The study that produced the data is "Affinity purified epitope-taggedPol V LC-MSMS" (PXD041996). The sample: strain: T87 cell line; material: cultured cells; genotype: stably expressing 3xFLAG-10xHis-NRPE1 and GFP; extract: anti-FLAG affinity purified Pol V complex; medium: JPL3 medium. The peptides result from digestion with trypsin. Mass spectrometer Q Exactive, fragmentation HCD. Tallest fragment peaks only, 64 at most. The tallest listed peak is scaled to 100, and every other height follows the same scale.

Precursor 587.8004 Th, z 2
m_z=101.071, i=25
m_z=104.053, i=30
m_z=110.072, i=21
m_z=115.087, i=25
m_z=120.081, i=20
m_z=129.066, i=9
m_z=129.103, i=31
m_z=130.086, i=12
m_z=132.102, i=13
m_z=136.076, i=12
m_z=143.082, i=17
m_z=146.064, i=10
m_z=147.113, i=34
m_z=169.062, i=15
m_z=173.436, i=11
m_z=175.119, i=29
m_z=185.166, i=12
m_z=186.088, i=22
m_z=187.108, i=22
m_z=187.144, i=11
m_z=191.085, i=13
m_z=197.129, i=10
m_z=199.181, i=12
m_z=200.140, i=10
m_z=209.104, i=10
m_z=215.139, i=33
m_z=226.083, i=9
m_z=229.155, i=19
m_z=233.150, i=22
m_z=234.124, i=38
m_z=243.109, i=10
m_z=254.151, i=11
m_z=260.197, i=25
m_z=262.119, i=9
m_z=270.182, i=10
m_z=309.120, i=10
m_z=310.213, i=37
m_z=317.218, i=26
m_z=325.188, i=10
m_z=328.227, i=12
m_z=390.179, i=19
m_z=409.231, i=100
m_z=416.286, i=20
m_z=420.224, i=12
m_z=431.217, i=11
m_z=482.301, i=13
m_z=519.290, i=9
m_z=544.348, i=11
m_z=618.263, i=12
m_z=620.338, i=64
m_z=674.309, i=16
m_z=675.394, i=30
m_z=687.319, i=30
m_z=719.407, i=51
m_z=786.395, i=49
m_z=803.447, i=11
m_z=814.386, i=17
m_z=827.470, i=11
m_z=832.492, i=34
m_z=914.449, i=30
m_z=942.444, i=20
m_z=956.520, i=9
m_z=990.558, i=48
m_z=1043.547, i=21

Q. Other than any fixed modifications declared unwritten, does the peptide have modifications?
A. Negative.

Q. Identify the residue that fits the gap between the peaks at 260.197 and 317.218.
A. The gap amounts to 57.021; the matching residue is glycine (G) at residue mass 57.021.

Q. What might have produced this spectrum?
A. AADNQMQVGIK (confidence 99%)

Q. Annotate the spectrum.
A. y(1)+ = 147.11 | y(2)+ = 260.20 | y(3)+ = 317.22 | y(4)+ = 416.29 | y(5)+ = 544.35 | y(6)+ = 675.39 | y(7)+ = 803.45 | b(2)+ = 143.08 | y(1)-H2O+ = 129.10 | y(1)-NH3+ = 130.09 | a(2)+ = 115.09 | imm. Q = 101.07 | imm. M = 104.05

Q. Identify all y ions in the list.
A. y1, y2, y3, y4, y5, y6 and y7.

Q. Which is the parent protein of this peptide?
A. Heat shock 70 kDa protein 9, mitochondrial (HSP70-9, Q8GUM2), residues 473 to 483 (shared; other genes: 1).

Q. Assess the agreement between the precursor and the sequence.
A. Calc. m/z 587.7979, error +4.3 ppm.